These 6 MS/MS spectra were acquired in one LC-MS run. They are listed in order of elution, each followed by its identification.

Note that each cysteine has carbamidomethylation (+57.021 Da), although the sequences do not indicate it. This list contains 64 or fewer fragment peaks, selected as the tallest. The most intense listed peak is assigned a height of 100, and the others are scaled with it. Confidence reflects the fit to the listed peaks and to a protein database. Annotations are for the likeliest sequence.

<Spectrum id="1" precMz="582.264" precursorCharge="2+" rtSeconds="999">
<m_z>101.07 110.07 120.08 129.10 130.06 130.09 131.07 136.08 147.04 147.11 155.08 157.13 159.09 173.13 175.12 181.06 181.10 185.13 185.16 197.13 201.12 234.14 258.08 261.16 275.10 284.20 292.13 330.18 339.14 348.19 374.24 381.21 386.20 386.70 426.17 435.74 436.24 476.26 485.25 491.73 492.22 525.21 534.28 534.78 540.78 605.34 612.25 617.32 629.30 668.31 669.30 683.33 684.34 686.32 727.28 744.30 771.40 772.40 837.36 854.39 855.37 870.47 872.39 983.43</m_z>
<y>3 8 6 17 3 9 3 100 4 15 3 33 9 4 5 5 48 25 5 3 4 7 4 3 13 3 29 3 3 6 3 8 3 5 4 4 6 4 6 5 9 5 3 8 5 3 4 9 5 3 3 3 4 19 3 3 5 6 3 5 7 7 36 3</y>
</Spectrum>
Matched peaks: y(1) +K 147.11 | y(2) +N 261.16 | y(3) +S 348.19 | y(4) +H 485.25 | y(6) +GS 629.30 | y(7) +G 686.32 | y(8) +W 872.39 | b(2) +YQ 292.13 | y(1)-H2O 129.10 | y(1)-NH3 130.09 | y(3)-H2O 330.18 | y(7)-H2O 668.31 | y(7)-NH3 669.30 | y(8)-H2O 854.39 | y(8)-NH3 855.37 | y(9)-NH3 983.43 | y(9)-H2O++ 491.73 | y(9)-NH3++ 492.22 | b(2)-NH3 275.10 | internal HSN 339.14 | internal SHSN 426.17 | Q immonium 101.07 | H immonium 110.07 | Y immonium 136.08 | W immonium 159.09
Best hit: YQWGGSHSNK, 99%
Molecular formula: C51H70N16O16
Backbone bonds with an ion: 7 of 9
Protein: Aftiphilin (AFTPH, Q6ULP2)

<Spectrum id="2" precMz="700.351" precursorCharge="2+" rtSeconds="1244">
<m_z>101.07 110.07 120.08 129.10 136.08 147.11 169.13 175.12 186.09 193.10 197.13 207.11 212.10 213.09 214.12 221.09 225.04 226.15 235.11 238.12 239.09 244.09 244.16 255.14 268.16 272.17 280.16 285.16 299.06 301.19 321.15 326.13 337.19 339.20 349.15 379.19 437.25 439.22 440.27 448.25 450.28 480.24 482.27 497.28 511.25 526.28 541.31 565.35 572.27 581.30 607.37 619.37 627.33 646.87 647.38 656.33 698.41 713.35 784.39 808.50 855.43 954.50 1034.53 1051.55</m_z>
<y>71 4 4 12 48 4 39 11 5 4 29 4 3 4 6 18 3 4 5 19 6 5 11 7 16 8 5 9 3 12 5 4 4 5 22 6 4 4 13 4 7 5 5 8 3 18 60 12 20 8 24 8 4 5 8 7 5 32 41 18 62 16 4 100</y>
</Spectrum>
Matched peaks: y(1) +R 175.12 | y(2) +P 272.17 | y(5) +TPA 541.31 | y(6) +D 656.33 | y(7) +G 713.35 | y(8) +A 784.39 | y(9) +A 855.43 | y(10) +V 954.50 | y(11) +P 1051.55 | y(11)++ 526.28 | b(2) +YG 221.09 | b(3) +Q 349.15 | y(2)-NH3 255.14 | y(11)-NH3 1034.53 | y(12)-H2O++ 581.30 | a(2) 193.10 | a(3) 321.15 | internal PV-CO 169.13 | internal GQ 186.09 | internal PV 197.13 | internal AGD 244.09 | internal PVA 268.16 | internal PVAA 339.20 | internal PVAAGD 511.25 | Q immonium 101.07 | Y immonium 136.08
Best hit: YGQPVAAGDTPAPR, 99%
Molecular formula: C61H94N18O20
Backbone bonds with an ion: 10 of 13
Protein: RRP12-like protein (RRP12, Q5JTH9)

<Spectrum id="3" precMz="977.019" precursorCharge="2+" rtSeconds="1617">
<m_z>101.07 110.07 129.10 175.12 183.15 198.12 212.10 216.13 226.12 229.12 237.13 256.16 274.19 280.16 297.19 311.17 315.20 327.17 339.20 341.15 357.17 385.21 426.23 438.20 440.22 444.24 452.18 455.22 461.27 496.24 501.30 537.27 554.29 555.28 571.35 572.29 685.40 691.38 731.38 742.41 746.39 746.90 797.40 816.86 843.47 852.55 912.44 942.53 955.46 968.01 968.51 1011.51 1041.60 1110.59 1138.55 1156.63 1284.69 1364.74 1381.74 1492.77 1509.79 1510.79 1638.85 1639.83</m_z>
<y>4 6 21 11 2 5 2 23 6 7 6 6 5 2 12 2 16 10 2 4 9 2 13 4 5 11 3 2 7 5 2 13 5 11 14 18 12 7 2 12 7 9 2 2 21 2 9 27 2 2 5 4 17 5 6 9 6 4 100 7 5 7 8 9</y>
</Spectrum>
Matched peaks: y(1) +R 175.12 | y(2) +V 274.19 | y(5) +PTV 571.35 | y(6) +N 685.40 | y(7) +G 742.41 | y(8) +T 843.47 | y(9) +V 942.53 | y(10) +V 1041.60 | y(11) +D 1156.63 | y(12) +Q 1284.69 | y(13) +P 1381.74 | y(13)++ 691.38 | y(14) +Q 1509.79 | y(15) +E 1638.85 | b(2) +SK 216.13 | b(3) +V 315.20 | b(4) +E 444.24 | b(5) +Q 572.29 | b(7) +PQ 797.40 | b(8) +D 912.44 | b(9) +V 1011.51 | b(10) +V 1110.59 | y(14)-NH3 1492.77 | y(14)-H2O++ 746.39 | y(14)-NH3++ 746.90 | b(2)-H2O 198.12 | b(3)-H2O 297.19 | b(4)-H2O 426.23 | b(5)-H2O 554.29 | b(5)-NH3 555.28 | b(14)-H2O++ 731.38 | precursor-H2O++ 968.01 | precursor-NH3++ 968.51 | internal NP 212.10 | internal QP 226.12 | internal VE 229.12 | internal PQD 341.15 | internal VEQ 357.17 | Q immonium 101.07 | y(14) isotope 1510.79
Best hit: SKVEQPQDVVTGNPTVVR, 99%
Molecular formula: C83H141N25O29
Backbone bonds with an ion: 14 of 17
Protein: Ras GTPase-activating-like protein IQGAP3 (IQGAP3, Q86VI3)

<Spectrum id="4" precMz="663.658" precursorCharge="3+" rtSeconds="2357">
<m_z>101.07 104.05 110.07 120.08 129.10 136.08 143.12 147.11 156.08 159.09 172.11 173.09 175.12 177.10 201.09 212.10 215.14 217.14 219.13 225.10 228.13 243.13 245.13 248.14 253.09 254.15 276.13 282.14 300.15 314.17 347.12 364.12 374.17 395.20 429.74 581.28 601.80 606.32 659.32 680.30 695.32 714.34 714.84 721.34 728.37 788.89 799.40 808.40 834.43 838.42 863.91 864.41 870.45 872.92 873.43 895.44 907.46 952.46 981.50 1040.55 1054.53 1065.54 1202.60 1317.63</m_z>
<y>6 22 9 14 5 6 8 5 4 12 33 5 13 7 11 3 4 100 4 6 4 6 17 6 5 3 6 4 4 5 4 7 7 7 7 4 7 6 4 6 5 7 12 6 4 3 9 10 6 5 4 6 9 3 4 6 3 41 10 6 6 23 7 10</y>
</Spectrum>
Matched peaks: y(1) +R 175.12 | y(3) +GY 395.20 | y(4) +W 581.28 | y(5) +N 695.32 | y(7) +SL 895.44 | y(8) +G 952.46 | y(9) +I 1065.54 | y(10) +H 1202.60 | y(10)++ 601.80 | y(11) +N(+0.98) 1317.63 | y(11)++ 659.32 | y(15)++ 872.92 | b(2) +MI 245.13 | b(3) +E 374.17 | y(12)-H2O++ 714.34 | y(12)-NH3++ 714.84 | y(15)-H2O++ 863.91 | y(15)-NH3++ 864.41 | a(2) 217.14 | internal EA-CO 173.09 | internal EA 201.09 | internal IE-CO 215.14 | internal N(+0.98)H-CO 225.10 | internal VQ 228.13 | internal IE 243.13 | internal N(+0.98)H 253.09 | internal EAV-H2O 282.14 | internal EAV 300.15 | internal IEA 314.17 | Q immonium 101.07 | M immonium 104.05 | H immonium 110.07 | Y immonium 136.08 | W immonium 159.09 | y(15)++ isotope 873.43
Best hit: MIEAVQN(+0.98)HIGSLNWGYR, 98%
Molecular formula: C88H133N25O26S
Backbone bonds with an ion: 11 of 16
Protein: Thioredoxin reductase 1, cytoplasmic (TXNRD1, Q16881)

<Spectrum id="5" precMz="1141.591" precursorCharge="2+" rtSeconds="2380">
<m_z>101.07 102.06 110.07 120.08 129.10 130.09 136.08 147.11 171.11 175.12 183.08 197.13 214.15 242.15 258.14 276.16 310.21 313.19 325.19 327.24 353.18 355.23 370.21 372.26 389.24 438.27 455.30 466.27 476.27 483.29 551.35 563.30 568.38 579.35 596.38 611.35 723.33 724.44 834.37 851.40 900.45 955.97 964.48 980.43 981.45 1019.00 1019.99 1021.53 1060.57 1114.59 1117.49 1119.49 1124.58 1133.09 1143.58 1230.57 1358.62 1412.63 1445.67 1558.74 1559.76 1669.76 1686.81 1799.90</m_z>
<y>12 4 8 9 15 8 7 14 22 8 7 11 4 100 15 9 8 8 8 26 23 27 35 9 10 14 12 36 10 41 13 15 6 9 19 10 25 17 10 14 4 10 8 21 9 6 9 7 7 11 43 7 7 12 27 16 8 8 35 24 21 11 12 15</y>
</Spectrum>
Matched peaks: y(1) +K 147.11 | y(2) +E 276.16 | y(3) +L 389.24 | y(4) +S 476.27 | y(5) +S 563.30 | y(6) +C 723.33 | y(7) +Q 851.40 | y(8) +E 980.43 | y(9) +H 1117.49 | y(10) +L 1230.57 | y(11) +Q 1358.62 | y(12) +S 1445.67 | y(13) +L 1558.74 | y(14) +Q 1686.81 | y(15) +L 1799.90 | y(15)++ 900.45 | y(16)++ +Q 964.48 | b(2) +IG 171.11 | b(3) +A 242.15 | b(4) +L 355.23 | b(5) +Q 483.29 | b(6) +L 596.38 | b(7) +Q 724.44 | y(1)-H2O 129.10 | y(1)-NH3 130.09 | y(2)-H2O 258.14 | y(7)-NH3 834.37 | y(14)-NH3 1669.76 | y(16)-NH3++ 955.97 | b(5)-NH3 466.27 | b(6)-NH3 579.35 | a(3) 214.15 | a(4) 327.24 | a(5) 455.30 | precursor-NH3++ 1133.09 | internal ALQ 313.19 | internal QLQ 370.21 | Q immonium 101.07 | E immonium 102.06 | H immonium 110.07
Best hit: IGALQLQLSQLHEQCSSLEK, 99%
Molecular formula: C97H164N28O33S
Backbone bonds with an ion: 18 of 19
Protein: RUN and FYVE domain-containing protein 1 (RUFY1, Q96T51)

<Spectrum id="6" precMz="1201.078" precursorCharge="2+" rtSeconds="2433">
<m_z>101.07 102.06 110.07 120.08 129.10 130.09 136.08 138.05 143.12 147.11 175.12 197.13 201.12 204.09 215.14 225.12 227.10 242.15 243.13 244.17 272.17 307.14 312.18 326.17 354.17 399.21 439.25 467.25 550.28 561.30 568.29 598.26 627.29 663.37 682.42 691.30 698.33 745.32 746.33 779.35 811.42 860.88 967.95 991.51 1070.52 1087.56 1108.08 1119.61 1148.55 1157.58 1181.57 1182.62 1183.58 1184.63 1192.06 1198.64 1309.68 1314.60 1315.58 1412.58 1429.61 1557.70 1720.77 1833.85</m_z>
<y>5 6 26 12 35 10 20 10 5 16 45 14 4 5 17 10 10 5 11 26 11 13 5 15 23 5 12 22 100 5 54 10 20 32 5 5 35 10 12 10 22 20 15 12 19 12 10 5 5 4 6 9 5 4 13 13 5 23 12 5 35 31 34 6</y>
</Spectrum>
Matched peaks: y(1) +R 175.12 | y(2) +H 312.18 | y(3) +S 399.21 | y(5) +NN 627.29 | y(6) +A 698.33 | y(7) +L 811.42 | y(9) +CV 1070.52 | y(11) +DE 1314.60 | y(12) +D 1429.61 | y(13) +K 1557.70 | y(13)++ 779.35 | y(14) +Y 1720.77 | y(14)++ 860.88 | y(15) +I 1833.85 | y(16)++ +T 967.95 | b(2) +(-17.03)-QI 225.12 | b(3) +E 354.17 | b(4) +I 467.25 | b(5) +T 568.29 | b(9) 1087.56 | b(12)++ +DEC 746.33 | y(12)-NH3 1412.58 | b(5)-H2O 550.28 | b(6)-H2O 663.37 | a(2) 197.13 | a(3) 326.17 | a(4) 439.25 | precursor-H2O++ 1192.06 | internal IT 215.14 | internal IE 243.13 | Q immonium 101.07 | E immonium 102.06 | H immonium 110.07 | Y immonium 136.08
Best hit: (-17.03)-QIEITIYKDDECVLANNSHR, 99%
Molecular formula: C102H161N29O36S
Backbone bonds with an ion: 16 of 19
Protein: Dystonin (DST, Q03001)

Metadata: Taxon: Homo sapiens. Sample conditions: run type: fraction series; strain: MHCC97H; material: cells; health: hepatocellular carcinoma; method: Q Exactive, data-dependent LC-MS/MS. Frag. method: HCD.